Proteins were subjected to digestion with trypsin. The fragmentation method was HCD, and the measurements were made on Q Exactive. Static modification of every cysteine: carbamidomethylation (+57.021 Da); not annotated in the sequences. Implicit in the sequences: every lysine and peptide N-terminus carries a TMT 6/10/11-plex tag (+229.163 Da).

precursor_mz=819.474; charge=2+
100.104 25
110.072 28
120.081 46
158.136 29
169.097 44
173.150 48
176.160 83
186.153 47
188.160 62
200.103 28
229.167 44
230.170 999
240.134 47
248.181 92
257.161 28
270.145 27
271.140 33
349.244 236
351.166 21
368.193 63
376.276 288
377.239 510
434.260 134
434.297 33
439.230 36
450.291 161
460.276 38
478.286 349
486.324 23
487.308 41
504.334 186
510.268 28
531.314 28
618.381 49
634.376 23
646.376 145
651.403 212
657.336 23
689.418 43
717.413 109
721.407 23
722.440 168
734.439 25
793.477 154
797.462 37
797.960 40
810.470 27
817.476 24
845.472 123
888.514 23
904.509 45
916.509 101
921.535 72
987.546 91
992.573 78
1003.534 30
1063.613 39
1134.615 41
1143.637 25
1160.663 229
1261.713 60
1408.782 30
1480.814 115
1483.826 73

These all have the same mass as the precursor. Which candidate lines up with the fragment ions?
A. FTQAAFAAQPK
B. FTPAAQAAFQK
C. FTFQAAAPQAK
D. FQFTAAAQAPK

Candidate B.

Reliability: 0.99
Assigned peaks:
230.170 whole tag
377.239 b1
478.286 b2
376.276 y1
349.244 a1
1160.663 y9
651.403 y3
504.334 y2
722.440 y4
450.291 a2
793.477 y5
646.376 b4
845.472 b6
717.413 b5
916.509 b7
987.546 b8
992.573 y7
921.535 y6
368.193 internal-PAAQ
1261.713 y10
618.381 a4
240.134 internal-PAA
120.081 imm. F
904.509 y6-NH3
169.097 internal-PA
689.418 a5
1134.615 b9
487.308 y2-NH3
1063.613 y8
460.276 b2-H2O
439.230 internal-PAAQA
271.140 internal-AAQ
200.103 internal-AQ
510.268 internal-PAAQAA
270.145 internal-TPA
810.470 precursor-H2O 2+
1143.637 y9-NH3
817.476 a6
888.514 a7
634.376 y3-NH3
486.324 y2-H2O